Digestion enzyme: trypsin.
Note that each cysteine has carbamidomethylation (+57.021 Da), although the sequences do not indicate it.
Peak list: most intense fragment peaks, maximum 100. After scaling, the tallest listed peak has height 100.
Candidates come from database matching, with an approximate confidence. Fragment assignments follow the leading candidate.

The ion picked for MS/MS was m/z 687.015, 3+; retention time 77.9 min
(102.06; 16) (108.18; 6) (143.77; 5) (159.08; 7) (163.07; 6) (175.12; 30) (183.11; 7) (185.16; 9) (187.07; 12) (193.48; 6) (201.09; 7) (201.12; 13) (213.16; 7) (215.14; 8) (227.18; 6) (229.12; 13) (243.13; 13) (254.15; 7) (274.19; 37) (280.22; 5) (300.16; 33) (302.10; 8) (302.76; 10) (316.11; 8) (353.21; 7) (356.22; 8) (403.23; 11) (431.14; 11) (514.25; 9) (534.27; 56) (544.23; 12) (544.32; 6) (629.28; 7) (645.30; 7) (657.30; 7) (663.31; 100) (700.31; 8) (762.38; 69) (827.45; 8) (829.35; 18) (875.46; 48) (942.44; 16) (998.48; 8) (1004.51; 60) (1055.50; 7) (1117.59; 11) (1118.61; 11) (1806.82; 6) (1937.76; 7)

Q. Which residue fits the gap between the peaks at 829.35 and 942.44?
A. Gap 113.09: leucine or isoleucine (L/I), residue mass 113.08.

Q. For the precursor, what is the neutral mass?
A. (m/z − 1.00728) × 3 = 2058.023 Da.

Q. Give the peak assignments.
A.
y1: 175.12
y2: 274.19
y3: 403.23
y4: 534.27
y5: 663.31
y6: 762.38
y7: 875.46
y8: 1004.51
y9: 1117.59
b2: 187.07
b3: 300.16
b5: 514.25
b6: 629.28
b7: 700.31
b8: 829.35
b9: 942.44
y5-H2O: 645.30
a2: 159.08
internal LV-CO: 185.16
internal AE: 201.09
internal DL-CO: 201.12
internal LV: 213.16
internal EL-CO: 215.14
internal LL: 227.18
internal DL: 229.12
internal EL: 243.13
internal DDA: 302.10
internal DAE: 316.11
internal ELL: 356.22
internal DDAE: 431.14
imm E: 102.06

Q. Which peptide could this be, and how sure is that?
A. ADLVDDAELLELVEMEVR [99%]

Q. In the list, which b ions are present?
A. b2, b3, b5, b6, b7, b8 and b9.

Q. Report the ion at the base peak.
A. The annotation at m/z 663.31 is y5, which stands for the last 5 residues (EMEVR), charge 1+.

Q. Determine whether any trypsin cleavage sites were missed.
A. None present.

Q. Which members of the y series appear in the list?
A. y1, y2, y3, y4, y5, y6, y7, y8 and y9.